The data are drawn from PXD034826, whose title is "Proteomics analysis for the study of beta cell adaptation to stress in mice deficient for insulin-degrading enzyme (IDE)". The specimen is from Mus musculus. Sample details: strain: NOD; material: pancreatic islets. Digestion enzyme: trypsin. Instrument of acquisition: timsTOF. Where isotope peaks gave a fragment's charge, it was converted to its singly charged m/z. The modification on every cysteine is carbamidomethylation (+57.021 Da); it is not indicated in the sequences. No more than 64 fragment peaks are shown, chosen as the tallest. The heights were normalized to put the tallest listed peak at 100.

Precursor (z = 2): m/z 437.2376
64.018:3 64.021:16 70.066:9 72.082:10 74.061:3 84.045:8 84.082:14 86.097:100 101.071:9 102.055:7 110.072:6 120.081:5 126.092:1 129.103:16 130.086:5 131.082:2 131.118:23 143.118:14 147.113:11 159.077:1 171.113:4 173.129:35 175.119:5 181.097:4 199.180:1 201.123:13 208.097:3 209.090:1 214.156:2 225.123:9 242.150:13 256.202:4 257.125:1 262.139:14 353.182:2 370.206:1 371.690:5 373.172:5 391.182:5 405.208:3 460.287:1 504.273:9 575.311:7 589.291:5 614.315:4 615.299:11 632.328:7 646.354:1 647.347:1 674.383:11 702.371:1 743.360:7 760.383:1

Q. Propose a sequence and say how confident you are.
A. LQQLEDK [confident]

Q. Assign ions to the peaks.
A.
147.113 → y1
262.139 → y2
391.182 → y3
632.328 → y5
760.383 → y6
242.150 → b2
370.206 → b3
129.103 → y1-H2O
130.086 → y1-NH3
373.172 → y3-H2O
614.315 → y5-H2O
615.299 → y5-NH3
743.360 → y6-NH3
371.690 → y6-H2O^2+
225.123 → b2-NH3
353.182 → b3-NH3
214.156 → a2
257.125 → internal QQ
84.045 → imm(E-H2O)
84.082 → imm(K-NH3)
86.097 → imm(L/I)
101.071 → imm(Q)
102.055 → imm(E)

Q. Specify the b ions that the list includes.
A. b2 and b3.